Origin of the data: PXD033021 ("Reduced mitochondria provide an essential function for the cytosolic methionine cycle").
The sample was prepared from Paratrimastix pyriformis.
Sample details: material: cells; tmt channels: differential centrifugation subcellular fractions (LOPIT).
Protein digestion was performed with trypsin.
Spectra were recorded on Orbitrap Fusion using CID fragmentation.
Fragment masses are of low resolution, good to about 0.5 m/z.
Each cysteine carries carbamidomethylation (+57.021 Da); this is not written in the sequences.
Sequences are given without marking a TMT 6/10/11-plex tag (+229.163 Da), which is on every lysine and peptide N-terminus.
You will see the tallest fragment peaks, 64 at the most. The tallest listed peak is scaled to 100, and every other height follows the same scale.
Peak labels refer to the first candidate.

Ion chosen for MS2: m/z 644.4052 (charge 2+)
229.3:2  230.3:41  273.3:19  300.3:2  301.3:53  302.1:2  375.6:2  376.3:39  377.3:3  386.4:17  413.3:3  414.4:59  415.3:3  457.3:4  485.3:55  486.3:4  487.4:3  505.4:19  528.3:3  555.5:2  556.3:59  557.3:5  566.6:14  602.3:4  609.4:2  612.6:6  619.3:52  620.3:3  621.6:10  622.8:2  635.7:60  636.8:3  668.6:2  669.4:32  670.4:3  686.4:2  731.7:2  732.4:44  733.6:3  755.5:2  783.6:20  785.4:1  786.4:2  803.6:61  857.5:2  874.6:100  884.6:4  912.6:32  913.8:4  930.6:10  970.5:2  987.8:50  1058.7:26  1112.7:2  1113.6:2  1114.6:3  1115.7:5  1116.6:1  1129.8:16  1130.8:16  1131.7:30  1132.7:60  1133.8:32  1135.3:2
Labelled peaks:
273.3  a1
301.3  b1
376.3  y1
377.3  y1 isotope
386.4  a2
414.4  b2
415.3  b2 isotope
457.3  a3
485.3  b3
486.3  b3 isotope
505.4  y2
528.3  a4
556.3  b4
557.3  b4 isotope
602.3  y3-NH3
619.3  y3
620.3  y3 isotope
635.7  p-H2O²⁺
669.4  b5
670.4  b5 isotope
732.4  y4
733.6  y4 isotope
755.5  a6
783.6  b6
803.6  y5
857.5  y6-NH3
874.6  y6
884.6  a7
912.6  b7
987.8  y7
Top hit: AIAALNEK
ID confidence: 99%
Mods: only the fixed ones
Precursor mass error: -0.4 ppm
Intensity explained: 72%
Species: Paratrimastix pyriformis
Residues the ladder does not order: none